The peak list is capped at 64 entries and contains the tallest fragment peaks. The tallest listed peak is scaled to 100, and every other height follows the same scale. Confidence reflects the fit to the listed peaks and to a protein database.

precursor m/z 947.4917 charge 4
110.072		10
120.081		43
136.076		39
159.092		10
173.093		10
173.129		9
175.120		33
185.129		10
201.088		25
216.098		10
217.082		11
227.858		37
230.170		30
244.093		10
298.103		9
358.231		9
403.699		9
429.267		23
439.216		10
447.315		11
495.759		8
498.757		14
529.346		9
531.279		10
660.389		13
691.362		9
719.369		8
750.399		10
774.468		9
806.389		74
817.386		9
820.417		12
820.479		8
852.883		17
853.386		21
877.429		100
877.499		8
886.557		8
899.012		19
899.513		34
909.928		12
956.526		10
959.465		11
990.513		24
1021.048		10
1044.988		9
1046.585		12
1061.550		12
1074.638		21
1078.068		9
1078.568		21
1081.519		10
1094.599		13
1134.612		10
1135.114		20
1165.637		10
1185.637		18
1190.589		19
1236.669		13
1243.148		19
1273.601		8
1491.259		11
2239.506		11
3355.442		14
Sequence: [+229.1629]-QAFDDAIAELDTLNEDSYK[+229.1629]DSTLIMQLLR - 99%
PTMs: a TMT 6/10/11-plex tag on the N-terminus and a TMT 6/10/11-plex tag on K19 | Formula: C160[13C]8H270N38[15N]2O56S | Theoretical neutral mass: 3785.9439 Da | Error: -1.6 ppm | Share of listed intensity explained: 62% | Protein: 14-3-3 protein zeta (14-3-3zeta, P29310) | Precursor neutral mass: 3785.938 Da
Peak assignments: [(120.081, "immonium F"), (136.076, "immonium Y"), (173.093, "AE-CO internal"), (175.120, "y1"), (185.129, "AI internal"), (201.088, "AE internal"), (216.098, "NE-CO internal"), (217.082, "DT internal"), (230.170, "intact tag"), (244.093, "NE internal"), (358.231, "b1"), (429.267, "b2"), (529.346, "y4"), (660.389, "y5"), (691.362, "b4"), (806.389, "b5"), (877.429, "b6"), (886.557, "y7"), (899.012, "y13++"), (899.513, "y13++ 13C"), (956.526, "y14++"), (990.513, "b7"), (1021.048, "y15++"), (1061.550, "b8"), (1074.638, "y9"), (1078.068, "y16++"), (1078.568, "y16++ 13C"), (1134.612, "y17++"), (1135.114, "y17++ 13C"), (1190.589, "b9")]

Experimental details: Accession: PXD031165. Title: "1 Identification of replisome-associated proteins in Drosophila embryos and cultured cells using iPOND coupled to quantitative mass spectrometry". The specimen is from Drosophila melanogaster. Recorded for this sample: extract: iPOND streptavidin pull-down of EdU-labelled nascent chromatin; multiplexed conditions: EdU pulse and thymidine chase replicates. Proteins were cut into peptides with trypsin. Ions fragmented via HCD.